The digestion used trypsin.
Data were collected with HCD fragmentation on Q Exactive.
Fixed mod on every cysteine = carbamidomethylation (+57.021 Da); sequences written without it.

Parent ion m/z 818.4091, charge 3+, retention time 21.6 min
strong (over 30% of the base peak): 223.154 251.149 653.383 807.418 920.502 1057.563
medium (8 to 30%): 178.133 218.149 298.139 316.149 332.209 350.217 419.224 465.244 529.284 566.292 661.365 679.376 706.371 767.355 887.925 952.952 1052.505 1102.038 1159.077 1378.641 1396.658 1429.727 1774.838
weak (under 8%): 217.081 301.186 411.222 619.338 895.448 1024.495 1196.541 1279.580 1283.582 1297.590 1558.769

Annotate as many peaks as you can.
251.15 -> b2; 223.15 -> a2; 807.42 -> y8; 1057.56 -> y10; 920.50 -> y9; 332.21 -> b3-H2O; 419.22 -> y4; 529.28 -> y10++; 350.22 -> b3; 1102.04 -> y21++; 706.37 -> y7; 887.93 -> y17++; 316.15 -> internal-VDT; 218.15 -> y2; 465.24 -> b4; 1429.73 -> y14; 1396.66 -> b13; 1052.51 -> y20++; 679.38 -> b6; 767.36 -> b14++; 1774.84 -> y17; 661.37 -> b6-H2O; 566.29 -> b5; 1378.64 -> b13-H2O; 298.14 -> internal-VDT-H2O; 217.08 -> internal-DT; 1196.54 -> b11; 1558.77 -> y15; 1297.59 -> b12; 619.34 -> y6; 1024.50 -> b9; 1279.58 -> b12-H2O; 895.45 -> b8

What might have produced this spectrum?
HLVDTISEEGDTVHLTSSISNAK
Reliability: confident
Alternative assignments: none close

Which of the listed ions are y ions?
y2, y4, y6, y7, y8, y9, y10, y14, y15, y17, y20 and y21.

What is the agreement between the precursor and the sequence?
Using the theoretical m/z of 818.4100, one obtains an error of -1.1 ppm.

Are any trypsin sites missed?
Missed sites: 0.